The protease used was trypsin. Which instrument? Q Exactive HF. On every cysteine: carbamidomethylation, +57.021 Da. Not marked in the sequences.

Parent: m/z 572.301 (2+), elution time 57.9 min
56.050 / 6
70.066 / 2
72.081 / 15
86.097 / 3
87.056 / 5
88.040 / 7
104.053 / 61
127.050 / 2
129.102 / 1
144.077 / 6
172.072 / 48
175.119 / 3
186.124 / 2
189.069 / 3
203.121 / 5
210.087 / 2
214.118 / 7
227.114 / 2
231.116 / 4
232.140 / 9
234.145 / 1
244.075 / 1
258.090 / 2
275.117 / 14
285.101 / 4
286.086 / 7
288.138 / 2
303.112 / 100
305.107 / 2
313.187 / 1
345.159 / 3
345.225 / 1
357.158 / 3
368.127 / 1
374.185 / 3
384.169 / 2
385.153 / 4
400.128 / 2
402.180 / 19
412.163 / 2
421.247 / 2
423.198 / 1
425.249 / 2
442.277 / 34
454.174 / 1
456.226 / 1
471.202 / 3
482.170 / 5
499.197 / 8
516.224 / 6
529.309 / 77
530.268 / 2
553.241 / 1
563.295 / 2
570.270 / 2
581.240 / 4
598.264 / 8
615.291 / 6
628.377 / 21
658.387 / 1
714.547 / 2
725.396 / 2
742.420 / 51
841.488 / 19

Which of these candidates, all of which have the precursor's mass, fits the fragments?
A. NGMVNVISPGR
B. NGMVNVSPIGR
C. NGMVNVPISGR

B, peptide NGMVNVSPIGR.

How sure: high
Fragment assignments: 70.066 (imm. P), 72.081 (imm. V), 86.097 (imm. L/I), 87.056 (a1), 104.053 (imm. M), 144.077 (a2), 172.072 (b2), 175.119 (y1), 186.124 (int(VN-CO)), 189.069 (int(GM)), 203.121 (int(MV-CO)), 214.118 (int(VN)), 231.116 (int(MV)), 232.140 (y2), 275.117 (a3), 285.101 (b3-H2O), 286.086 (b3-NH3), 288.138 (int(GMV)), 303.112 (b3), 313.187 (int(VNV)), 345.159 (int(MVN)), 345.225 (y3), 374.185 (a4), 384.169 (b4-H2O), 385.153 (b4-NH3), 402.180 (b4), 421.247 (y8++), 425.249 (y4-NH3), 442.277 (y4), 499.197 (b5-NH3), 516.224 (b5), 529.309 (y5), 563.295 (parent-H2O++), 598.264 (b6-NH3), 615.291 (b6), 628.377 (y6), 725.396 (y7-NH3), 742.420 (y7), 841.488 (y8)